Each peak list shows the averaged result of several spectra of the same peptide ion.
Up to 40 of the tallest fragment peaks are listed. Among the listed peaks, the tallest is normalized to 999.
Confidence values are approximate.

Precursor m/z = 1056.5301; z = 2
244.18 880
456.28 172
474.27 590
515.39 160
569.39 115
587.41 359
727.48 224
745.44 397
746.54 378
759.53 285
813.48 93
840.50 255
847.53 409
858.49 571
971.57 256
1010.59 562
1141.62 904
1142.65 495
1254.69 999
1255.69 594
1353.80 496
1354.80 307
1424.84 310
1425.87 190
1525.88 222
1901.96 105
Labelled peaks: y2 244.18 | y5 515.39 | b6-H2O 569.39 | b6 587.41 | b8 759.53 | b9-H2O 840.50 | y9 847.53 | b9 858.49 | b10 971.57 | y10 1010.59 | y11 1141.62 | y11 M+1 1142.65 | y12 1254.69 | y12 M+1 1255.69 | y13 1353.80 | y13 M+1 1354.80 | y14 1424.84 | y14 M+1 1425.87 | y15 1525.88 | y19 1901.96
ID: LPSSSDTAVIMYTSGSTGLPK - confident, 99%
Explained intensity: 82%
Cleavages seen: 10 of 20

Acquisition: Taxon: Zea mays. The fragments were produced by HCD. Fragment masses are of low resolution, good to about 0.5 m/z.